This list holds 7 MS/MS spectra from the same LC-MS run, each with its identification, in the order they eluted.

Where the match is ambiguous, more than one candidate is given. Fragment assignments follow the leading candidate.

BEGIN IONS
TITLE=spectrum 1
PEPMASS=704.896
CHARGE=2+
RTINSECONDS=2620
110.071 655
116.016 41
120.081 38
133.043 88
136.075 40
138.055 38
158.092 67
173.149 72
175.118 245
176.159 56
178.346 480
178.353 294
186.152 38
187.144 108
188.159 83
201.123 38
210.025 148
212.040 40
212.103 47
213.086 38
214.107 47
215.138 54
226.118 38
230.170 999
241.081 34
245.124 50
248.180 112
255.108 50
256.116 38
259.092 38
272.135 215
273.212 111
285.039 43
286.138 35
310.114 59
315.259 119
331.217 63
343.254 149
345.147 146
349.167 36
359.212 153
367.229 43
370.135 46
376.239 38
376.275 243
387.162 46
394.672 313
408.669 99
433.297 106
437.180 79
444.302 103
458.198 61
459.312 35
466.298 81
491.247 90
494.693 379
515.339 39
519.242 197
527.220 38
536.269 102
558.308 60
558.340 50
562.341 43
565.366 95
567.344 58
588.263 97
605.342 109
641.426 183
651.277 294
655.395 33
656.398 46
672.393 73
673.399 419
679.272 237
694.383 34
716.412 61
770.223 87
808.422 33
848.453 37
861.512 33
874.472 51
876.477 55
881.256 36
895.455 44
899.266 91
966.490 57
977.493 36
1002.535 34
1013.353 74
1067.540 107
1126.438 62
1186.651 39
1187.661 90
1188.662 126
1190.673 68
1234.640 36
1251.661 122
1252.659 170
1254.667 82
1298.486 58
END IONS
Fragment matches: 376.275 is y_1 | 433.297 is y_2 | 562.341 is y_3 | 343.254 is b_1 | 444.302 is b_2 | 515.339 is b_3 | 716.412 is b_5 | 315.259 is a_1 | 230.170 is intact tag
ID: [TMT6plex]-LTASNMEGK[TMT6plex] (90%)
Bonds covered: 7 of 8
From protein: Fibronectin type III domain-containing protein 3B (Fndc3b, Q6NWW9)
Location: 551-559
Species: Mus musculus
Observed mass: 1407.777 Da
Order taken from the database: S4-N5

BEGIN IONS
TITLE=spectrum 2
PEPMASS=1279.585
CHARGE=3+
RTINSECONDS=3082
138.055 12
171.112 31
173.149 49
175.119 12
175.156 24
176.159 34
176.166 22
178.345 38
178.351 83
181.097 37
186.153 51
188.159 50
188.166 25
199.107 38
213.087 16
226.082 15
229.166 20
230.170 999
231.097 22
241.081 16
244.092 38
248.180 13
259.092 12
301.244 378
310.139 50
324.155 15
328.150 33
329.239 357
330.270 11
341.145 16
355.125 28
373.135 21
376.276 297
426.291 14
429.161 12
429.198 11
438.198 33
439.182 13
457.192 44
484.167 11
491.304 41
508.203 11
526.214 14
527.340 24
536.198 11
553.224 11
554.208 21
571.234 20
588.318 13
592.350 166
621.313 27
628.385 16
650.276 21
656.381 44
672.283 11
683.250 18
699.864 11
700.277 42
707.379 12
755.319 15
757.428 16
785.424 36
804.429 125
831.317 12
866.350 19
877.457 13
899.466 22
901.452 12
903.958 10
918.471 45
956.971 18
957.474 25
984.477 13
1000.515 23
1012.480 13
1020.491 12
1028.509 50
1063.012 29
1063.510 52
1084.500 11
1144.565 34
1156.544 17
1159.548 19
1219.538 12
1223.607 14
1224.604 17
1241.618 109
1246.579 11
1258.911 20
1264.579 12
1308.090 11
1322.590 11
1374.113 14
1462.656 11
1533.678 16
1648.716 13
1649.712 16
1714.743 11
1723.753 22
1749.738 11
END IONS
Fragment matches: 376.276 is y_1 | 491.304 is y_2 | 592.350 is y_3 | 707.379 is y_4 | 804.429 is y_5 | 918.471 is y_6 | 1144.565 is y_8 | 1241.618 is y_9 | 621.313 is y_9^2 | 956.971 is y_14^2 | 329.239 is b_1 | 426.291 is b_2 | 527.340 is b_3 | 656.381 is b_4 | 785.424 is b_5 | 899.466 is b_6 | 1028.509 is b_7 | 1159.548 is b_8 | 1246.579 is b_9 | 1462.656 is b_11 | 1648.716 is b_13 | 901.452 is y_6-NH3 | 1223.607 is y_9-H2O | 1224.604 is y_9-NH3 | 1012.480 is y_15-H2O^2 | 301.244 is a_1 | 628.385 is a_4 | 757.428 is a_5 | 1000.515 is a_7 | 171.112 is PT-CO internal | 181.097 is PT-H2O internal | 199.107 is PT internal | 213.087 is PD internal | 226.082 is EN-H2O internal | 231.097 is TE internal | 241.081 is EE-H2O internal | 244.092 is EN internal | 259.092 is EE internal | 310.139 is PTE-H2O internal | 324.155 is PPE internal | 328.150 is PTE internal | 341.145 is PEN internal | 355.125 is EEN-H2O internal | 373.135 is EEN internal | 429.161 is PDTD internal | 438.198 is PPEN internal | 457.192 is PTEE internal | 553.224 is PENPD internal | 571.234 is PTEEN internal | 650.276 is PPENPD internal | 700.277 is PTEENE internal | 230.170 is intact tag | 957.474 is y_14^2 iso1 | 1649.712 is b_13 iso1
ID: [TMT6plex]-VPTEENEMSSEADM[Oxidation]EC[Carbamidomethyl]LNQRPPENPDTDK[TMT6plex] (90%)
Bonds covered: 20 of 28
From protein: Heat shock protein 105 kDa (HSPH1, Q92598)
Location: 501-529
Species: Homo sapiens
Observed mass: 3835.733 Da
Order taken from the database: S10-E11, A12-D13, M14-E15, C16-R20, P22-E23

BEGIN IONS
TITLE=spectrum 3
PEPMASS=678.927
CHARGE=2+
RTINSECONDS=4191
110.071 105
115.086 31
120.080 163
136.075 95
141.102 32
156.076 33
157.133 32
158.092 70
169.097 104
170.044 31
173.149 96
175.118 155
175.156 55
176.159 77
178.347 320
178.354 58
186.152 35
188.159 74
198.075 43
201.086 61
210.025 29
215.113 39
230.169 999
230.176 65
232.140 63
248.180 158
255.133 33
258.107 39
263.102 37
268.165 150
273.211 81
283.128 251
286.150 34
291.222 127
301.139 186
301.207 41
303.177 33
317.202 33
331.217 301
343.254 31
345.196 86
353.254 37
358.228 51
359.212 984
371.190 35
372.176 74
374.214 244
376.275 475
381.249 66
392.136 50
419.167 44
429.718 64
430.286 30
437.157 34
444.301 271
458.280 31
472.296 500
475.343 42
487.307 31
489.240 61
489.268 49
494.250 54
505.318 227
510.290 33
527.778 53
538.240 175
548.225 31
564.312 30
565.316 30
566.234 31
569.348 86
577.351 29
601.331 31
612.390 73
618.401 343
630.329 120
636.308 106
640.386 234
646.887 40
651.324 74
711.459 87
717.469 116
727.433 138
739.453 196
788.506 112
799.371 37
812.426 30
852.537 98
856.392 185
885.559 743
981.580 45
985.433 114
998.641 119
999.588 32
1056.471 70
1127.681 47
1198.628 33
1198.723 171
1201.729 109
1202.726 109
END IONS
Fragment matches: 376.275 is y_1 | 505.318 is y_2 | 618.401 is y_3 | 717.469 is y_4 | 788.506 is y_5 | 885.559 is y_6 | 998.641 is y_7 | 359.212 is b_1 | 472.296 is b_2 | 569.348 is b_3 | 640.386 is b_4 | 739.453 is b_5 | 852.537 is b_6 | 981.580 is b_7 | 487.307 is y_2-H2O | 331.217 is a_1 | 444.301 is a_2 | 612.390 is a_4 | 711.459 is a_5 | 141.102 is PA-CO internal | 169.097 is PA internal | 268.165 is PAV internal | 381.249 is LPAV internal | 510.290 is PAVLE internal | 230.169 is intact tag
ID: [TMT6plex]-ELPAVLEK[TMT6plex] (99%)
Bonds covered: 7 of 7
From protein: Ribitol-5-phosphate xylosyltransferase 1 (RXYLT1, Q9Y2B1)
Location: 391-398
Species: Homo sapiens
Observed mass: 1355.839 Da
Order taken from the database: none

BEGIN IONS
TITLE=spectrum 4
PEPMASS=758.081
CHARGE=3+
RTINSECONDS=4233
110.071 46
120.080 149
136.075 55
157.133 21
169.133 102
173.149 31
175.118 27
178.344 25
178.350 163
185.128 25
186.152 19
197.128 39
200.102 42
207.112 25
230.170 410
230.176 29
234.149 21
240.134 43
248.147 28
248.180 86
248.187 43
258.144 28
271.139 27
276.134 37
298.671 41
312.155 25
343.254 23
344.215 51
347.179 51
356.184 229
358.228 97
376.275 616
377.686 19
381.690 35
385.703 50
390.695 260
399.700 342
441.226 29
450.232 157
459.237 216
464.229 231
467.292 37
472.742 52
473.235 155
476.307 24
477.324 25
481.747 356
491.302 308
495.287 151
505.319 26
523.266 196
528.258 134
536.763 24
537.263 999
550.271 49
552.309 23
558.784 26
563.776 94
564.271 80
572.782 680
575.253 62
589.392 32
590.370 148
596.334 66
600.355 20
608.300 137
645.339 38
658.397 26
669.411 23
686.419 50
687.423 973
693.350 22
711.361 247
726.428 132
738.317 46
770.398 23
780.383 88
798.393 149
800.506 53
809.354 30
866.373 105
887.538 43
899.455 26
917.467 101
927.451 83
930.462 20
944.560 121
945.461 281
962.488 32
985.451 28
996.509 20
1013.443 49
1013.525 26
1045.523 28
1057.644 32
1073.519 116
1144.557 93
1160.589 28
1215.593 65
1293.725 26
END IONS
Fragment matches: 376.275 is y_1 | 491.302 is y_2 | 590.370 is y_3 | 687.423 is y_4 | 344.215 is y_4^2 | 800.506 is y_5 | 887.538 is y_6 | 944.560 is y_7 | 1057.644 is y_8 | 358.228 is b_1 | 495.287 is b_2 | 248.147 is b_2^2 | 596.334 is b_3 | 298.671 is b_3^2 | 711.361 is b_4 | 356.184 is b_4^2 | 798.393 is b_5 | 399.700 is b_5^2 | 945.461 is b_6 | 473.235 is b_6^2 | 1073.519 is b_7 | 537.263 is b_7^2 | 1144.557 is b_8 | 572.782 is b_8^2 | 1215.593 is b_9 | 608.300 is b_9^2 | 693.350 is b_11^2 | 669.411 is y_4-H2O | 347.179 is b_4-H2O^2 | 780.383 is b_5-H2O | 390.695 is b_5-H2O^2 | 927.451 is b_6-H2O | 464.229 is b_6-H2O^2 | 528.258 is b_7-H2O^2 | 563.776 is b_8-H2O^2 | 564.271 is b_8-NH3^2 | 467.292 is a_2 | 770.398 is a_5 | 917.467 is a_6 | 1045.523 is a_7 | 157.133 is AL-CO internal | 169.133 is PV-CO internal | 185.128 is AL internal | 197.128 is PV internal | 200.102 is QA internal | 240.134 is LGS-H2O internal | 258.144 is LGS internal | 271.139 is QAA internal | 276.134 is FQ internal | 312.155 is PVD internal | 110.071 is imm. H | 120.080 is imm. F | 230.170 is intact tag
ID: [TMT6plex]-QHTDSFQAALGSLPVDK[TMT6plex] (99%)
Bonds covered: 16 of 16
From protein: Importin-4 (IPO4, Q8TEX9)
Location: 1054-1070
Species: Homo sapiens
Observed mass: 2271.221 Da
Order taken from the database: none

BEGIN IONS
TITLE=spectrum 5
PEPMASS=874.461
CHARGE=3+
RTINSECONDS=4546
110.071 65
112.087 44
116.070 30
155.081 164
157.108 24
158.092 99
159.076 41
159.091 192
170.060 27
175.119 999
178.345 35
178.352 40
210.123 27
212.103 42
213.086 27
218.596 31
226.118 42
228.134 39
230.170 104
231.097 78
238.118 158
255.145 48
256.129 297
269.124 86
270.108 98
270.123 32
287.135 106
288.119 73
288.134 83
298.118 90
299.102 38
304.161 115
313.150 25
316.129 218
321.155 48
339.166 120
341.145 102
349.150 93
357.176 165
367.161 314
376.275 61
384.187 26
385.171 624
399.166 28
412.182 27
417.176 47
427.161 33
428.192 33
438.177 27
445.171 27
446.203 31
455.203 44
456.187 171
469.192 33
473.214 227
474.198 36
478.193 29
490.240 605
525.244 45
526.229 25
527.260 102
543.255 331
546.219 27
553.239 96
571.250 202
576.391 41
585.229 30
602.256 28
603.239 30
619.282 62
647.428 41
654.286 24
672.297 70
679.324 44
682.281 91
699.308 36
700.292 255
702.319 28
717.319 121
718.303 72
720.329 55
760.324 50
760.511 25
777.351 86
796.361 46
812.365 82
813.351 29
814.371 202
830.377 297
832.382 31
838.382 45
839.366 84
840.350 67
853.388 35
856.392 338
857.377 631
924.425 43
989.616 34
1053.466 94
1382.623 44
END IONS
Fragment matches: 376.275 is y_1 | 576.391 is y_3 | 647.428 is y_4 | 760.511 is y_5 | 989.616 is y_8 | 679.324 is b_4 | 853.388 is b_6 | 924.425 is b_7 | 1053.466 is b_8 | 1382.623 is b_11 | 110.071 is imm. H | 230.170 is intact tag
ID: [TMT6plex]-YGNDSSAELSELHSAALASLK[TMT6plex] (90%)
Bonds covered: 10 of 20
From protein: Colorectal mutant cancer protein (MCC, P23508)
Location: 9-29
Species: Homo sapiens
Observed mass: 2620.361 Da
Order taken from the database: Y1-D4, L9-E11, L12-H13, S14-A16, S19-L20

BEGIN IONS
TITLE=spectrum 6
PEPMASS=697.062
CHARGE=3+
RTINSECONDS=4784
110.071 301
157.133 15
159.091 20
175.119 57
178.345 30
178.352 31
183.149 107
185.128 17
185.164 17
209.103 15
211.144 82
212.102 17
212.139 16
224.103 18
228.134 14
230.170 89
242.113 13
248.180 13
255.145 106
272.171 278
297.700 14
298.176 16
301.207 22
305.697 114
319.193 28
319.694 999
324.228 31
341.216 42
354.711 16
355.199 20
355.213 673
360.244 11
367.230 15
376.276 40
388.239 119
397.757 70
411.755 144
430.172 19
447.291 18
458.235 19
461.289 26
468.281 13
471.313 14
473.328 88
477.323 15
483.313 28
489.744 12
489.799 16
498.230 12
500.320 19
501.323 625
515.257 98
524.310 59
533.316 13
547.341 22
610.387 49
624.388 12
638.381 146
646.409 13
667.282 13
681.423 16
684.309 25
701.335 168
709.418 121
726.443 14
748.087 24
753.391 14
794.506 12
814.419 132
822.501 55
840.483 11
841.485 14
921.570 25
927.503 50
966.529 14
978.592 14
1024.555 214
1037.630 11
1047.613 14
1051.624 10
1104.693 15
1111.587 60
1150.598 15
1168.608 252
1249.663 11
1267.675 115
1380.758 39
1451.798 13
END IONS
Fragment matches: 175.119 is y_1 | 272.171 is y_2 | 458.235 is y_4 | 515.257 is y_5 | 701.335 is y_6 | 814.419 is y_7 | 927.503 is y_8 | 1024.555 is y_9 | 1111.587 is y_10 | 1168.608 is y_11 | 1267.675 is y_12 | 1380.758 is y_13 | 1451.798 is y_14 | 301.207 is b_1 | 388.239 is b_2 | 501.323 is b_3 | 638.381 is b_4 | 319.694 is b_4^2 | 709.418 is b_5 | 355.213 is b_5^2 | 822.501 is b_6 | 411.755 is b_6^2 | 921.570 is b_7 | 461.289 is b_7^2 | 978.592 is b_8 | 489.799 is b_8^2 | 533.316 is b_9^2 | 255.145 is y_2-NH3 | 498.230 is y_5-NH3 | 684.309 is y_6-NH3 | 1150.598 is y_11-H2O | 1249.663 is y_12-H2O | 483.313 is b_3-H2O | 1047.613 is b_9-H2O | 524.310 is b_9-H2O^2 | 360.244 is a_2 | 473.328 is a_3 | 610.387 is a_4 | 681.423 is a_5 | 794.506 is a_6 | 157.133 is AL-CO internal | 183.149 is PI-CO internal | 185.128 is AL internal | 209.103 is HA internal | 211.144 is PI internal | 224.103 is GSP-H2O internal | 242.113 is GSP internal | 298.176 is SPI internal | 324.228 is PII internal | 341.216 is ALVG internal | 355.199 is GSPI internal | 430.172 is WGGE internal | 110.071 is imm. H | 159.091 is imm. W | 230.170 is intact tag
ID: [TMT6plex]-ASLHALVGSPIIWGGEPR (99%)
Bonds covered: 16 of 17
Observed mass: 2088.164 Da
Order taken from the database: G15-E16

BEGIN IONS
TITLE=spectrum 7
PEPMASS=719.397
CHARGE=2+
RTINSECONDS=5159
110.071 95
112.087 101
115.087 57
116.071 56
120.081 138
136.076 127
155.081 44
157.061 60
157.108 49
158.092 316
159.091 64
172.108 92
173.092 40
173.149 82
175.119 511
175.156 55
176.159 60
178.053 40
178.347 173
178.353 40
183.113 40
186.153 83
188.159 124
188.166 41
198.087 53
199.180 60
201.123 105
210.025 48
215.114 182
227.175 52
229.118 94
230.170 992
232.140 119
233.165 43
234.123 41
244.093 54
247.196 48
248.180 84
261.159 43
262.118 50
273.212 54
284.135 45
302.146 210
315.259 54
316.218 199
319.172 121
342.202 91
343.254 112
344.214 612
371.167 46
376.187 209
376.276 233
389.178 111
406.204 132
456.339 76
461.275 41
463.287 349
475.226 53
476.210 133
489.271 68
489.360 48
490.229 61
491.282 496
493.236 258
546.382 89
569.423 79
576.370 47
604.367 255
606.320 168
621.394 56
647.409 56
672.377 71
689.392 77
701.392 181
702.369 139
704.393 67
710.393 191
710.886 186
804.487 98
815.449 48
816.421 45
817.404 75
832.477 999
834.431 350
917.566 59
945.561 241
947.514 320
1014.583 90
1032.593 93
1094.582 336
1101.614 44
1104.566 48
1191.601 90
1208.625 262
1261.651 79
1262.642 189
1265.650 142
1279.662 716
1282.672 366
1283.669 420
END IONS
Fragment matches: 175.119 is y_1 | 232.140 is y_2 | 319.172 is y_3 | 406.204 is y_4 | 493.236 is y_5 | 606.320 is y_6 | 834.431 is y_8 | 947.514 is y_9 | 1094.582 is y_10 | 344.214 is b_1 | 491.282 is b_2 | 604.367 is b_3 | 832.477 is b_5 | 945.561 is b_6 | 1032.593 is b_7 | 157.108 is y_1-H2O | 158.092 is y_1-NH3 | 215.114 is y_2-NH3 | 302.146 is y_3-NH3 | 389.178 is y_4-NH3 | 475.226 is y_5-H2O | 476.210 is y_5-NH3 | 816.421 is y_8-H2O | 817.404 is y_8-NH3 | 702.369 is b_4-NH3 | 815.449 is b_5-NH3 | 1014.583 is b_7-H2O | 1101.614 is b_8-H2O | 316.218 is a_1 | 463.287 is a_2 | 576.370 is a_3 | 804.487 is a_5 | 917.566 is a_6 | 710.393 is prec-H2O^2 | 710.886 is prec-NH3^2 | 183.113 is IS-H2O internal | 199.180 is LI-CO internal | 201.123 is IS internal | 227.175 is LI internal | 229.118 is LD internal | 233.165 is FL-CO internal | 261.159 is FL internal | 342.202 is LDL internal | 376.187 is FLD internal | 489.271 is FLDL internal | 112.087 is imm. R-NH3 | 120.081 is imm. F | 230.170 is intact tag
ID: [TMT6plex]-NFLDLISSSGR (99%)
Bonds covered: 9 of 10
Observed mass: 1436.779 Da
Order taken from the database: D4-L5

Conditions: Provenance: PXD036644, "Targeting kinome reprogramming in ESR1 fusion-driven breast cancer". The study covers Homo sapiens and Mus musculus. Sample conditions: material: patient-derived xenograft tumor; clinical group: ER-positive breast cancer; fraction: 04. The protein sample was treated with trypsin for digestion. Instrument: LTQ Orbitrap, HCD.